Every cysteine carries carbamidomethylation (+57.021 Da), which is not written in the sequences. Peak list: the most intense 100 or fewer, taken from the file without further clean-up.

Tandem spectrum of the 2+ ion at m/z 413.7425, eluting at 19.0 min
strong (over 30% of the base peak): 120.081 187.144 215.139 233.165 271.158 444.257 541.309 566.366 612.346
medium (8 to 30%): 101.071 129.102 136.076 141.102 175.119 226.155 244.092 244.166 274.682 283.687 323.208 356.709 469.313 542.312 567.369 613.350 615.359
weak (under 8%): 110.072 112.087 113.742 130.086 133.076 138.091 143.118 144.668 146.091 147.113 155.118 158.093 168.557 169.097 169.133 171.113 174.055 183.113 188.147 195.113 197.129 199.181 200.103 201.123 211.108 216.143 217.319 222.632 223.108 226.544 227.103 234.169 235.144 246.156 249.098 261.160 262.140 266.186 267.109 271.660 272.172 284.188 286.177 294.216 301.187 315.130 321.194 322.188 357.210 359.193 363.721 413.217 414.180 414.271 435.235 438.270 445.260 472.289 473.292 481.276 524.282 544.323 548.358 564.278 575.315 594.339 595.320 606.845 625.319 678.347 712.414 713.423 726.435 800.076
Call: TLAPPTAR 98%
Modifications: none | Calculated mass: 825.4709 Da | Precursor error: -0.5 ppm | Explained intensity: 49% | Bond coverage: 5 of 7 | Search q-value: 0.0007 | Neutral mass: 825.470 Da | Order not fixed by the main ion series: T1-L2, P5-T6
Labelled peaks: 187.144 a2; 612.346 y6; 541.309 y5; 215.139 b2; 271.158 y5^2+; 444.257 y4; 175.119 y1; 141.102 int. AP-CO; 613.350 y6 isotope; 542.312 y5 isotope; 169.097 int. AP; 286.177 b3; 445.260 y4 isotope; 188.147 a2 isotope; 271.660 y5^2+ isotope; 197.129 b2-H2O; 222.632 y4^2+; 524.282 y5-NH3; 158.093 y1-NH3; 246.156 y2; 195.113 int. PP; 594.339 y6-H2O; 595.320 y6-NH3; 112.087 imm. R-NH3; 216.143 b2 isotope

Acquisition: Species in the dataset: Homo sapiens and Mycobacterium tuberculosis H37Rv. Proof-of-concept study testing whether pulmonary tuberculosis can be diagnosed from exhaled breath condensate (EBC) by detecting Mycobacterium tuberculosis lipids, lipoarabinomannan and proteins. Label-free proteomics compared individual EBCs from smear-positive adult TB patients and culture- or smear-positive children with healthy adults, healthy children and adults with bacterial pneumonia, and followed some children during anti-TB treatment. Protease for the digest: trypsin. These spectra were measured on Q Exactive HF-X.